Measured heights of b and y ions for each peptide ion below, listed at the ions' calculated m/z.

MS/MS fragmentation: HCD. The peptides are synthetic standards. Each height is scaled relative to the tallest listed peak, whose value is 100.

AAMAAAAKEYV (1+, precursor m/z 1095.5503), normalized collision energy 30
Mz:978.471, abundance:45.0, label:b10
Mz:815.408, abundance:100.0, label:b9
Mz:751.398, abundance:8.0, label:y7
Mz:686.365, abundance:7.0, label:b8
Mz:680.361, abundance:17.0, label:y6
Mz:609.324, abundance:33.0, label:y5
Mz:558.270, abundance:40.0, label:b7
Mz:538.287, abundance:49.0, label:y4
Mz:487.233, abundance:98.0, label:b6
Mz:416.196, abundance:67.0, label:b5
Mz:345.159, abundance:40.0, label:b4
Mz:274.122, abundance:32.0, label:b3

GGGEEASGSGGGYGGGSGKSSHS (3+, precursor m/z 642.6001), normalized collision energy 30
Mz:1194.513, abundance:3.0, label:y14
Mz:1137.492, abundance:4.0, label:y13
Mz:1080.470, abundance:6.0, label:y12
Mz:1023.449, abundance:6.0, label:y11
Mz:906.375, abundance:2.0, label:y21^2
Mz:903.344, abundance:2.0, label:b12
Mz:877.864, abundance:1.0, label:y20^2
Mz:860.386, abundance:32.0, label:y10
Mz:813.343, abundance:35.0, label:y19^2
Mz:803.364, abundance:10.0, label:y9
Mz:748.822, abundance:68.0, label:y18^2
Mz:746.343, abundance:7.0, label:y8
Mz:732.279, abundance:2.0, label:b9
Mz:713.303, abundance:100.0, label:y17^2
Mz:689.321, abundance:4.0, label:y7
Mz:669.787, abundance:69.0, label:y16^2
Mz:645.247, abundance:1.0, label:b8
Mz:641.276, abundance:28.0, label:y15^2
Mz:602.289, abundance:6.0, label:y6
Mz:597.760, abundance:29.0, label:y14^2
Mz:588.226, abundance:6.0, label:b7
Mz:569.250, abundance:10.0, label:y13^2
Mz:540.739, abundance:7.0, label:y12^2
Mz:512.228, abundance:5.0, label:y11^2
Mz:501.194, abundance:11.0, label:b6
Mz:430.696, abundance:10.0, label:y10^2
Mz:430.157, abundance:11.0, label:b5
Mz:417.173, abundance:9.0, label:y4
Mz:373.675, abundance:2.0, label:y8^2
Mz:330.141, abundance:4.0, label:y3
Mz:301.114, abundance:19.0, label:b4
Mz:243.109, abundance:8.0, label:y2
Mz:172.072, abundance:9.0, label:b3
Mz:115.050, abundance:4.0, label:b2

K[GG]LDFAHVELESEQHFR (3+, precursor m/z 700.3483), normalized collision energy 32
Mz:1273.617, abundance:38.0, label:y10
Mz:1174.549, abundance:100.0, label:y9
Mz:1054.532, abundance:13.0, label:b8
Mz:1045.506, abundance:66.0, label:y8
Mz:932.422, abundance:65.0, label:y7
Mz:928.950, abundance:54.0, label:y15^2
Mz:925.489, abundance:13.0, label:b7
Mz:872.408, abundance:77.0, label:y14^2
Mz:826.421, abundance:26.0, label:b6
Mz:820.899, abundance:11.0, label:b13^2
Mz:814.894, abundance:27.0, label:y13^2
Mz:803.379, abundance:70.0, label:y6
Mz:741.360, abundance:13.0, label:y12^2
Mz:716.347, abundance:25.0, label:y5
Mz:705.842, abundance:31.0, label:y11^2
Mz:689.362, abundance:22.0, label:b5
Mz:618.325, abundance:10.0, label:b4
Mz:587.305, abundance:29.0, label:y4
Mz:527.769, abundance:34.0, label:b8^2
Mz:523.257, abundance:14.0, label:y8^2
Mz:471.256, abundance:23.0, label:b3
Mz:459.246, abundance:13.0, label:y3
Mz:413.714, abundance:54.0, label:b6^2
Mz:402.193, abundance:8.0, label:y6^2
Mz:356.229, abundance:13.0, label:b2
Mz:322.187, abundance:19.0, label:y2
Mz:175.119, abundance:37.0, label:y1

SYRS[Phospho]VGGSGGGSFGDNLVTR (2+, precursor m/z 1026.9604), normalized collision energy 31
Mz:1479.719, abundance:10.0, label:y16
Mz:1451.559, abundance:11.0, label:b15
Mz:1380.650, abundance:29.0, label:y15
Mz:1323.629, abundance:12.0, label:y14
Mz:1266.607, abundance:7.0, label:y13
Mz:1179.575, abundance:14.0, label:y12
Mz:1122.554, abundance:8.0, label:y11
Mz:1065.532, abundance:8.0, label:y10
Mz:1008.511, abundance:8.0, label:y9
Mz:983.444, abundance:4.0, label:y19^2
Mz:921.479, abundance:8.0, label:y8
Mz:901.913, abundance:6.0, label:y18^2
Mz:787.313, abundance:4.0, label:b7
Mz:774.410, abundance:12.0, label:y7
Mz:730.292, abundance:8.0, label:b6
Mz:602.362, abundance:100.0, label:y5
Mz:574.202, abundance:8.0, label:b4
Mz:488.319, abundance:5.0, label:y4
Mz:407.204, abundance:24.0, label:b3
Mz:375.235, abundance:6.0, label:y3
Mz:276.167, abundance:12.0, label:y2
Mz:175.119, abundance:22.0, label:y1

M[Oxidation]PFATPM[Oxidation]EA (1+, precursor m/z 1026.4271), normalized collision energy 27
Mz:937.379, abundance:3.0, label:b8
Mz:808.337, abundance:3.0, label:b7
Mz:782.339, abundance:2.0, label:y7
Mz:635.271, abundance:4.0, label:y6
Mz:564.233, abundance:59.0, label:y5
Mz:463.186, abundance:100.0, label:y4
Mz:392.164, abundance:8.0, label:b3
Mz:366.133, abundance:5.0, label:y3
Mz:245.095, abundance:18.0, label:b2

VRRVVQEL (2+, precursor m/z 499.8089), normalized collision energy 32
Mz:743.441, abundance:29.2, label:y6
Mz:610.415, abundance:16.7, label:b5
Mz:511.346, abundance:6.9, label:b4
Mz:450.275, abundance:13.9, label:y7^2
Mz:434.262, abundance:100.0, label:b7^2
Mz:412.278, abundance:15.3, label:b3
Mz:389.203, abundance:12.5, label:y3
Mz:369.740, abundance:45.8, label:b6^2
Mz:305.711, abundance:25.0, label:b5^2
Mz:261.145, abundance:15.3, label:y2
Mz:256.177, abundance:16.7, label:b2
Mz:132.102, abundance:50.0, label:y1

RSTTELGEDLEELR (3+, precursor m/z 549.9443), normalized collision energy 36
Mz:1073.547, abundance:3.0, label:y9
Mz:989.453, abundance:26.0, label:b9
Mz:960.463, abundance:28.0, label:y8
Mz:903.442, abundance:10.0, label:y7
Mz:874.427, abundance:6.0, label:b8
Mz:774.399, abundance:40.0, label:y6
Mz:745.384, abundance:27.0, label:b7
Mz:688.362, abundance:22.0, label:b6
Mz:659.372, abundance:32.0, label:y5
Mz:575.278, abundance:100.0, label:b5
Mz:546.288, abundance:48.0, label:y4
Mz:446.236, abundance:11.0, label:b4
Mz:417.246, abundance:21.0, label:y3
Mz:345.188, abundance:3.0, label:b3
Mz:330.190, abundance:2.0, label:y5^2
Mz:288.203, abundance:27.0, label:y2
Mz:244.140, abundance:2.0, label:b2
Mz:175.119, abundance:14.0, label:y1

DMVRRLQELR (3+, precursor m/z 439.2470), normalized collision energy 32
Mz:658.388, abundance:18.7, label:y5
Mz:571.311, abundance:18.7, label:b9^2
Mz:545.304, abundance:28.1, label:y4
Mz:535.333, abundance:3.1, label:y8^2
Mz:514.769, abundance:71.9, label:b8^2
Mz:450.248, abundance:15.6, label:b7^2
Mz:417.246, abundance:31.2, label:y3
Mz:407.748, abundance:18.7, label:y6^2
Mz:386.218, abundance:6.2, label:b6^2
Mz:329.676, abundance:12.5, label:b5^2
Mz:288.203, abundance:100.0, label:y2
Mz:247.075, abundance:25.0, label:b2
Mz:175.119, abundance:50.0, label:y1

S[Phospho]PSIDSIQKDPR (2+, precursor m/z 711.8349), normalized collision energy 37
Mz:1158.611, abundance:1.0, label:y10
Mz:1071.579, abundance:4.0, label:y9
Mz:958.495, abundance:8.0, label:y8
Mz:843.468, abundance:5.0, label:y7
Mz:756.436, abundance:1.0, label:y6
Mz:643.352, abundance:3.0, label:y5
Mz:352.090, abundance:1.0, label:b3
Mz:272.172, abundance:100.0, label:y2
Mz:265.058, abundance:3.0, label:b2
Mz:175.119, abundance:12.0, label:y1

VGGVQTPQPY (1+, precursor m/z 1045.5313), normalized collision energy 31
Mz:767.405, abundance:7.0, label:b8
Mz:639.346, abundance:3.0, label:b7
Mz:605.293, abundance:15.0, label:y5
Mz:542.293, abundance:14.0, label:b6
Mz:504.245, abundance:27.0, label:y4
Mz:441.246, abundance:8.0, label:b5
Mz:407.193, abundance:5.0, label:y3
Mz:279.134, abundance:100.0, label:y2
Mz:214.119, abundance:4.0, label:b3
Mz:182.081, abundance:6.0, label:y1
Mz:157.097, abundance:1.0, label:b2

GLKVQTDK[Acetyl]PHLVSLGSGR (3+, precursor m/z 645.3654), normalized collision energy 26
Mz:1022.574, abundance:16.0, label:y10
Mz:882.492, abundance:11.0, label:y16^2
Mz:818.444, abundance:100.0, label:y15^2
Mz:788.462, abundance:10.0, label:y8
Mz:768.910, abundance:67.0, label:y14^2
Mz:742.409, abundance:14.0, label:b7
Mz:704.881, abundance:41.0, label:y13^2
Mz:679.893, abundance:4.0, label:b12^2
Mz:675.378, abundance:19.0, label:y7
Mz:654.357, abundance:5.0, label:y12^2
Mz:630.359, abundance:15.0, label:b11^2
Mz:596.844, abundance:35.0, label:y11^2
Mz:576.310, abundance:16.0, label:y6
Mz:573.817, abundance:17.0, label:b10^2
Mz:511.791, abundance:14.0, label:y10^2
Mz:463.264, abundance:5.0, label:y9^2
Mz:398.276, abundance:27.0, label:b4
Mz:376.194, abundance:4.0, label:y4
Mz:299.208, abundance:6.0, label:b3
Mz:175.119, abundance:5.0, label:y1
Mz:171.113, abundance:3.0, label:b2

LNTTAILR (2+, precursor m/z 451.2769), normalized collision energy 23
Mz:788.462, abundance:28.2, label:y7
Mz:674.420, abundance:100.0, label:y6
Mz:573.372, abundance:35.9, label:y5
Mz:472.324, abundance:35.9, label:y4
Mz:430.230, abundance:2.6, label:b4
Mz:401.287, abundance:12.8, label:y3
Mz:394.735, abundance:3.8, label:y7^2
Mz:337.713, abundance:3.8, label:y6^2
Mz:329.182, abundance:10.3, label:b3
Mz:288.203, abundance:7.7, label:y2
Mz:228.134, abundance:53.9, label:b2
Mz:175.119, abundance:3.8, label:y1